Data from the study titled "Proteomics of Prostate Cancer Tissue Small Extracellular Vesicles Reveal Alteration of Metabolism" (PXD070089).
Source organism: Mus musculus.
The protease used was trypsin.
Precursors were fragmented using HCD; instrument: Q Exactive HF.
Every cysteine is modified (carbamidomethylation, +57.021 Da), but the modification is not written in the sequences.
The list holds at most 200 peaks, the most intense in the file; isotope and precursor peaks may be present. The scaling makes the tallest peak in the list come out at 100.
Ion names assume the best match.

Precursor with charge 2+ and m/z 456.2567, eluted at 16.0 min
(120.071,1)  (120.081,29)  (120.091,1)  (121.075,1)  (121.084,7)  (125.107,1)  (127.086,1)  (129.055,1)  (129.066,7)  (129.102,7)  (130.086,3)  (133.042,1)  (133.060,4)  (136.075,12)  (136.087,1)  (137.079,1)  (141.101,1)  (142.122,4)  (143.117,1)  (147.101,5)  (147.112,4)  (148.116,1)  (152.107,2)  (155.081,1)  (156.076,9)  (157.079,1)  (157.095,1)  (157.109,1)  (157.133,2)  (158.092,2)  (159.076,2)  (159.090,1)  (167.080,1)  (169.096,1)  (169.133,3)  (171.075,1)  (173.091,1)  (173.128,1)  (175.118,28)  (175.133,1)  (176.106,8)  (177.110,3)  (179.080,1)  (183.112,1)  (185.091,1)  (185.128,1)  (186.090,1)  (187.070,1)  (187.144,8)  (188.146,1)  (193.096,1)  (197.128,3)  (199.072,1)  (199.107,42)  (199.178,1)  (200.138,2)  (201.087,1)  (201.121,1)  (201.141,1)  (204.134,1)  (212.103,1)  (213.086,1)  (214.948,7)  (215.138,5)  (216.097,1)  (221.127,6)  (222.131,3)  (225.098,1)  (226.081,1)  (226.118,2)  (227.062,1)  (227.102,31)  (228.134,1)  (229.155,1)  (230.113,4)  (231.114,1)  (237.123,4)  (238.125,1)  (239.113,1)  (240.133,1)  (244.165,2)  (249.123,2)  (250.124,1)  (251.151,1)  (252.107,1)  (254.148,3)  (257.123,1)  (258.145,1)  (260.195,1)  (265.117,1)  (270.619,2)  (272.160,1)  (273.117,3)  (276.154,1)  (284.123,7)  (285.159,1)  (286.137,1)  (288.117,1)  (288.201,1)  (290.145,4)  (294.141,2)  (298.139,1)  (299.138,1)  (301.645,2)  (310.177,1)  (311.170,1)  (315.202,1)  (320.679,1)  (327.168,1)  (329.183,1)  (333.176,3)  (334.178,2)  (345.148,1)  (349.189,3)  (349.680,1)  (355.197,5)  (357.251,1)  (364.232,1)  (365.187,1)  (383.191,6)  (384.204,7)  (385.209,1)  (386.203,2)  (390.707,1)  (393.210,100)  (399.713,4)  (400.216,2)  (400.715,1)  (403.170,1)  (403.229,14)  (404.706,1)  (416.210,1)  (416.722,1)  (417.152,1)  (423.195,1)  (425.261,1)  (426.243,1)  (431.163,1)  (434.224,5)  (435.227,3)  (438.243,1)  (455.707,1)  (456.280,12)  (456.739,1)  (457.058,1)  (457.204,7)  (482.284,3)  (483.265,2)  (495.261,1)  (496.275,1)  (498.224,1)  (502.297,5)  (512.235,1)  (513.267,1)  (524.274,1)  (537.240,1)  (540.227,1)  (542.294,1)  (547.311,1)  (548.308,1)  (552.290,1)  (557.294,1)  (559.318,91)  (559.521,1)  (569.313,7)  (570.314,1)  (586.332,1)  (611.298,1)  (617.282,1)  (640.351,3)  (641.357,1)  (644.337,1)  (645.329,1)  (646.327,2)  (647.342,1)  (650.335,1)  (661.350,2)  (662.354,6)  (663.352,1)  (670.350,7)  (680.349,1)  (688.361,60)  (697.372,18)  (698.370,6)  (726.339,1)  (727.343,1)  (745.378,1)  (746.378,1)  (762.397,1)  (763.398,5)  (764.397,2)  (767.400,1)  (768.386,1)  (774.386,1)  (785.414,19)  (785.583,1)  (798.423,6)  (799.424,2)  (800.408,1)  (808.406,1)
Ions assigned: y1 (175.118), y2 (288.201), y3 (425.261), y4 (482.284), y5 (569.313), y5++ (285.159), y6 (640.351), y6++ (320.679), y7 (697.372), y7++ (349.189), y8 (798.423), y8++ (399.713), b2 (215.138), b3 (272.160), y1-H2O (157.109), y1-NH3 (158.092), y5-NH3 (552.290), y5-H2O++ (276.154), y7-NH3 (680.349), y8-H2O++ (390.707), b2-H2O (197.128), b3-H2O (254.148), a2 (187.144), a3 (244.165), a2 isotope (188.146), y8++ isotope (400.216), y8++ 2nd isotope (400.715), y5 isotope (570.314), y6 isotope (641.357), y7 isotope (698.370), y8 isotope (799.424)
Candidates:
1. LTGASGHLR: 85%
Calculated mass: 910.4985 Da; Bond coverage: 8 of 8; Measured neutral mass: 910.499 Da; Residues the ladder does not order: none